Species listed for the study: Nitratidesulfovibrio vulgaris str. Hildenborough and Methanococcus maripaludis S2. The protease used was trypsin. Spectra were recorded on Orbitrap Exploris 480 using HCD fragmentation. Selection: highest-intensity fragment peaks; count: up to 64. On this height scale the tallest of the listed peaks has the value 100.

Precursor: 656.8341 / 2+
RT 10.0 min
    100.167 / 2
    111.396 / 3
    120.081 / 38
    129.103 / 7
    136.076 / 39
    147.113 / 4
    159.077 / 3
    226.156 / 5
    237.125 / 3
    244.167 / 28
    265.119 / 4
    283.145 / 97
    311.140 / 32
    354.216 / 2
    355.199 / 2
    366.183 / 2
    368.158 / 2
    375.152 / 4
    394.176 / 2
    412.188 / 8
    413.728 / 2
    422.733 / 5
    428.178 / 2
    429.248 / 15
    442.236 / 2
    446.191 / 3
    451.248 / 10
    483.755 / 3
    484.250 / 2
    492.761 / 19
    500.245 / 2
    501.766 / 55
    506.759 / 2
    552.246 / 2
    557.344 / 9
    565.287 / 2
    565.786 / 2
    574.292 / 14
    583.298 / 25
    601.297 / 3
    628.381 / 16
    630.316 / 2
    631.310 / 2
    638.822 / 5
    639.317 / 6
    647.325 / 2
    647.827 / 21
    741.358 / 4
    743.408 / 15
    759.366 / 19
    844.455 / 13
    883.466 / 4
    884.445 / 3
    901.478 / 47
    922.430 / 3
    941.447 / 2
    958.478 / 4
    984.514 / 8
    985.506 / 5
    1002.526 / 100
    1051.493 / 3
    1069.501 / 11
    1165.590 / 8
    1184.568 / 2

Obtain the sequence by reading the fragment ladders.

The 2+ precursor at m/z 656.8341 corresponds to a neutral mass of 1311.654 Da.

With water plus a proton (19.018) as the starting point, the y ladder from the C-terminus reads:
y1 147.113: +128.095 = K
y2 244.167: +97.054 = P
y4 429.248: +185.081 = a mass that would fit A + N, or G + Q
y5 557.344: +128.096 = K
y6 628.381: +71.037 = A
y7 743.408: +115.027 = D
y8 844.455: +101.047 = T
y9 901.478: +57.023 = G
y10 1002.526: +101.048 = T
y11 1165.590: +163.064 = Y
Gap from the last y ion to MH+: 147.07 = F

In the b series, reading runs from the N-terminus and begins at a proton (1.007):
b2 311.140: +310.133 = a mass that would fit F + Y
b3 412.188: +101.048 = T
b? 941.447: +529.259 = residues not identified by this step
b? 1069.501: +128.054 = Q
Gap between the last b ion and the whole peptide (MH+, less water): 225.15 = a mass that would fit K + P

b 941.447 plus y 429.248 differs from the neutral mass plus two protons by 57.03 = G

Matched to FYTGTDAKGQPK, 1311.646 Da calc.

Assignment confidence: 99%
Explained peaks:
  147.11 y1
  244.17 y2
  429.25 y4
  557.34 y5
  628.38 y6
  743.41 y7
  844.46 y8
  422.73 y8^2
  901.48 y9
  1002.53 y10
  501.77 y10^2
  1165.59 y11
  583.30 y11^2
  311.14 b2
  412.19 b3
  941.45 b9
  1069.50 b10
  129.10 y1-H2O
  226.16 y2-H2O
  354.22 y3-H2O
  355.20 y3-NH3
  413.73 y8-H2O^2
  883.47 y9-H2O
  884.45 y9-NH3
  442.24 y9-H2O^2
  984.51 y10-H2O
  985.51 y10-NH3
  492.76 y10-H2O^2
  574.29 y11-H2O^2
  394.18 b3-H2O
  552.25 b5-H2O
  1051.49 b10-H2O
  283.15 a2
  647.83 precursor-H2O^2
  159.08 internal-TG
  237.13 internal-YT-CO
  265.12 internal-YT
  375.15 internal-TGTD
  120.08 imm(F)
  136.08 imm(Y)